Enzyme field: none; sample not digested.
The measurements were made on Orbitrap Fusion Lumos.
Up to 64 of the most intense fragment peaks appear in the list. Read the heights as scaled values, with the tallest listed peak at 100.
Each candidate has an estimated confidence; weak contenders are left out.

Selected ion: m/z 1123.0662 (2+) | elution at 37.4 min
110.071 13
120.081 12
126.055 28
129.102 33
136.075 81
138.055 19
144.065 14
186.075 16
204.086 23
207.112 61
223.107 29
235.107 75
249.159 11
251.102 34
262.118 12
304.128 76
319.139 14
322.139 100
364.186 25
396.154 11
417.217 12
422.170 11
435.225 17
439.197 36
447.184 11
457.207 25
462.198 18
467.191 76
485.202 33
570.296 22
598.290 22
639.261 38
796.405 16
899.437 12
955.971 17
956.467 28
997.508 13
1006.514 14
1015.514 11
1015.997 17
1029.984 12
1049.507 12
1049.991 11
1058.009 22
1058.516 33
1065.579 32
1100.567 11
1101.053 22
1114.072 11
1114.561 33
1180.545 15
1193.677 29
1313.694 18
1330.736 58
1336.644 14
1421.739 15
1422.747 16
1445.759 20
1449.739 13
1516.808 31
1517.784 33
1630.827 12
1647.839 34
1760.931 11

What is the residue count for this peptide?
Number of residues: 19.

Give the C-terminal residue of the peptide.
L/I, that is, leucine or isoleucine.

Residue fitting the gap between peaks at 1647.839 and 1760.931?
Difference 113.092, in line with leucine or isoleucine (L/I) (residue mass 113.084).

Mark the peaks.
ion	m/z
b3	322.14
Y immonium	136.08
b3-H2O	304.13
b4-H2O	467.19
b2	235.11
a2	207.11
y11	1330.74
y14	1647.84
int YS	251.10
b18^2+ isotope	1058.52
b4	485.20
y9	1065.58
y13	1516.81
y10	1193.68
int YS-CO	223.11
b16^2+ isotope	956.47
a4	457.21
int SYI	364.19
b5	598.29
a5	570.30
b18^2+	1058.01
y12	1445.76
int PSYN	462.20
b16^2+	955.97
y7	796.41
a12 isotope	1422.75
b10	1180.55
a12	1421.74
b11	1336.64
int NFG	319.14
y17-NH3^2+	997.51
b12	1449.74
H immonium	110.07
int NF	262.12
F immonium	120.08
y14-NH3	1630.83
y15	1760.93

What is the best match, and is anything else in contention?
AYSYIMADHKRLPSYNFGL-(amid)
Probability: 99%

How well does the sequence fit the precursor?
The m/z calculates to 1123.0648, so the error is +1.3 ppm.

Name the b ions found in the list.
b2, b3, b4, b5, b10, b11, b12, b16 and b18.

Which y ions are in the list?
y7, y9, y10, y11, y12, y13, y14 and y15.